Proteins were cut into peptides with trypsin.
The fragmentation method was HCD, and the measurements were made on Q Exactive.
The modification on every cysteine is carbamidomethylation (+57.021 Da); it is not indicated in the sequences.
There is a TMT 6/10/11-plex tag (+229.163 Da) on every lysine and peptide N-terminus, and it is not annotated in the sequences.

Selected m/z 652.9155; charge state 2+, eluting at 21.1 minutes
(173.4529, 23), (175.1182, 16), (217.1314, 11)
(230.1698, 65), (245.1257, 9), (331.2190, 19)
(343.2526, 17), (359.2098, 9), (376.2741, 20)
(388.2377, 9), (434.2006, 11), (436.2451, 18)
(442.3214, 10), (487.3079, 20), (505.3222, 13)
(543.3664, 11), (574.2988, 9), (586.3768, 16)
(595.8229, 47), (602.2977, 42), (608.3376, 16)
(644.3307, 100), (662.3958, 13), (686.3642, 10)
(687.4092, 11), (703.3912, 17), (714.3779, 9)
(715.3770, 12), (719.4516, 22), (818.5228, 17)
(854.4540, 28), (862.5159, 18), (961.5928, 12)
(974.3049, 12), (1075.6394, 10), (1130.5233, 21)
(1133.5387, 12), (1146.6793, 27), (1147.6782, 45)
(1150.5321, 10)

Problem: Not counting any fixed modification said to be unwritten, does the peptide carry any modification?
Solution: No, none.

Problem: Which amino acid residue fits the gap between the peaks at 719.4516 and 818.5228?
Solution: Gap of 99.0712 observed, consistent with residue mass 99.0684 for valine (V).

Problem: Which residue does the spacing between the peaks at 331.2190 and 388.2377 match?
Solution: The interval measures 57.0187 and matches glycine (G), residue mass 57.0215.

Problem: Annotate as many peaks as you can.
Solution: 376.2741 -> y_1, 505.3222 -> y_2, 719.4516 -> y_4, 818.5228 -> y_5, 331.2190 -> b_1, 388.2377 -> b_2, 487.3079 -> b_3, 586.3768 -> b_4, 230.1698 -> cleaved tag

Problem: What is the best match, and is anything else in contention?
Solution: TGVVTIEK
Assignment confidence: confident, 99%
Alternatives: none in contention

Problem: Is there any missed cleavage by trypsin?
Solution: There are none.